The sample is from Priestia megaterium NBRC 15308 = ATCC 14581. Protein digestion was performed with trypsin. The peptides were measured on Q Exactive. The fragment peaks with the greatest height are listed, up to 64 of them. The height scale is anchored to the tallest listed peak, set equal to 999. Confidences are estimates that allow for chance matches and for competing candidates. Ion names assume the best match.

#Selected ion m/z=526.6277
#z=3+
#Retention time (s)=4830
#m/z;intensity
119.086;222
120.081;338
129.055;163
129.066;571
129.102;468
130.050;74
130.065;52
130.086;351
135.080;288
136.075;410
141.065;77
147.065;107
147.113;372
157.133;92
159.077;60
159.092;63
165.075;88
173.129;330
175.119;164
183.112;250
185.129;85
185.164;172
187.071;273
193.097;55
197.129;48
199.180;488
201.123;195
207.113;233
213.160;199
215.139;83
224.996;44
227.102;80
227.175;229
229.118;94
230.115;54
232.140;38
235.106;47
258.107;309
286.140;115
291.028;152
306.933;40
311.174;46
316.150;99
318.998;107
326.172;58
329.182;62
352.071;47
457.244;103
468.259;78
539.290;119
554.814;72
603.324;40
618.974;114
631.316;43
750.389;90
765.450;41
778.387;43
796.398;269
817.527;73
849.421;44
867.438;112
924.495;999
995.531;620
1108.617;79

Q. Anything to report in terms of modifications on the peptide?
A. The answer is no.

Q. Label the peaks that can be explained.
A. 924.495 (y7) | 995.531 (y8) | 129.066 (b2) | 129.102 (y1-H2O) | 136.075 (Y immonium) | 147.113 (y1) | 130.086 (y1-NH3) | 120.081 (F immonium) | 258.107 (b3) | 286.140 (internal GEV) | 457.244 (y3) | 1108.617 (y9) | 468.259 (internal PVRD) | 554.814 (y9^2) | 230.115 (a3) | 631.316 (internal PVRDY) | 778.387 (internal PVRDYF)

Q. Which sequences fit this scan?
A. AGEVLLAPVRDYFK, very high

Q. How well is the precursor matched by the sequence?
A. The deviation from the calculated m/z of 526.6277 is 0.0 ppm.